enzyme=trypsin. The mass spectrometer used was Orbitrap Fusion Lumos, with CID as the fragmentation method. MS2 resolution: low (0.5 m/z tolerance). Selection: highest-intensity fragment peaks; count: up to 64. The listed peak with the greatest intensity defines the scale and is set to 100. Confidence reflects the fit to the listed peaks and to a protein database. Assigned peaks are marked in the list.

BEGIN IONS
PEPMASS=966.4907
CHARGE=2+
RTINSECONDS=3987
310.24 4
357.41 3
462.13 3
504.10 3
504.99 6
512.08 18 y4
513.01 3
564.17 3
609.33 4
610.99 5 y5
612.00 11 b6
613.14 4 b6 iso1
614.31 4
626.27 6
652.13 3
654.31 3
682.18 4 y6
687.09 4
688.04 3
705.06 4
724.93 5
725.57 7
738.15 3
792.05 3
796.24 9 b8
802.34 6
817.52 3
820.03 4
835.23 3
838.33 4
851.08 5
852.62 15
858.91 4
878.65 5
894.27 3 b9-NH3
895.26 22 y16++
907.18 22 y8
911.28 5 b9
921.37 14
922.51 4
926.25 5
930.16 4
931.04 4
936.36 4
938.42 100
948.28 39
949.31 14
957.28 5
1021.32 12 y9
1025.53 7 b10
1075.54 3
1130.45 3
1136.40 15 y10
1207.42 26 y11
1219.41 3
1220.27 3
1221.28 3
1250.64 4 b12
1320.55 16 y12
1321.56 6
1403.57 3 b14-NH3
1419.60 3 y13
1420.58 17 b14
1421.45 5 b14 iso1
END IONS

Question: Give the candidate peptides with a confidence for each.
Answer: AALEQVIADNPQAVSDYK
Match confidence: very high

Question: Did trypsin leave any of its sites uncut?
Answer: None were missed.

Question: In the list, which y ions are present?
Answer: y4, y5, y6, y8, y9, y10, y11, y12, y13 and y16.

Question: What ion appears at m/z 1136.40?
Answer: Peak m/z 1136.40 -> y10: the last 10 residues (DNPQAVSDYK), charge 1+.